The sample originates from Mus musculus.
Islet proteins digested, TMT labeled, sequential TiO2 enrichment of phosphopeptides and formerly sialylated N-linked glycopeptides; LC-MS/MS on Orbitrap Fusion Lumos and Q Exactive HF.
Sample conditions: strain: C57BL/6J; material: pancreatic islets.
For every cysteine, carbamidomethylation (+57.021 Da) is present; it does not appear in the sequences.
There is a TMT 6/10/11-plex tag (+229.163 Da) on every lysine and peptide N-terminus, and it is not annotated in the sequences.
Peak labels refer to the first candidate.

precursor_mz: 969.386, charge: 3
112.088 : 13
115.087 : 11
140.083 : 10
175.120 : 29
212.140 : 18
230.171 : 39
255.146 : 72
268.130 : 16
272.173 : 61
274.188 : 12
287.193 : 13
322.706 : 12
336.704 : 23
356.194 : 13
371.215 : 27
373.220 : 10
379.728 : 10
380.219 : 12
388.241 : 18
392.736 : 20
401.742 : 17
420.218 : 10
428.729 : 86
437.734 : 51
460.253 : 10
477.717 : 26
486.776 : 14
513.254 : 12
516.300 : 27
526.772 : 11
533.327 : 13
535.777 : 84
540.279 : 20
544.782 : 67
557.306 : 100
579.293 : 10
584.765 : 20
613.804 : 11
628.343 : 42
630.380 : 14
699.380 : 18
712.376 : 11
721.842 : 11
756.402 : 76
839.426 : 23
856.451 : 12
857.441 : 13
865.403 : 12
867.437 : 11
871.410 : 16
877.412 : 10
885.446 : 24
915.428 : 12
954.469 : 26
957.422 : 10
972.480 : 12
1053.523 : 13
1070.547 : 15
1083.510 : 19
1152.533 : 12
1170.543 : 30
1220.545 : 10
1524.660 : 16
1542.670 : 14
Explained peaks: Imm-R-NH3 = 112.088, y(1) = 175.120, intact tag = 230.171, y(2)-NH3 = 255.146, y(2) = 272.173, b(1) = 287.193, b(4) 2+ = 336.704, y(3)-NH3 = 356.194, b(5)-H3PO4 2+ = 371.215, y(3) = 373.220, b(2) = 388.241, b(6)-H3PO4 2+ = 428.729, y(4) = 460.253, b(6) 2+ = 477.717, b(3) = 516.300, b(8)-H3PO4 2+ = 535.777, y(5)-NH3 = 540.279, y(5) = 557.306, b(9)-H3PO4 2+ = 579.293, b(8) 2+ = 584.765, y(6) = 628.343, y(7) = 699.380, y(8) = 756.402, b(6)-H3PO4 = 856.451, b(6)-H3PO4 M+1 = 857.441, y(9)-H2O = 867.437, y(9) = 885.446, y(10)-H3PO4 = 954.469, b(8)-H3PO4 = 1070.547, y(11)-H3PO4 = 1083.510, y(12)-H3PO4 = 1170.543
First choice: GTQRS(+79.97)DVDSSS(+79.97)ESES(+79.97)EGAAPSTPR (toss-up, 45%); GTQRS(+79.97)DVDSS(+79.97)SESES(+79.97)EGAAPSTPR (long shot, 30%); GTQRS(+79.97)DVDSSS(+79.97)ES(+79.97)ESEGAAPSTPR (long shot, 5%); GTQRS(+79.97)DVDSS(+79.97)SES(+79.97)ESEGAAPSTPR (long shot, 5%)
Positional isomers that this scan does not fully resolve.
Source protein: Treacle protein (Tcof1, O08784); Residues: 599-622; Organism: Mus musculus; Neutral mass: 2905.136 Da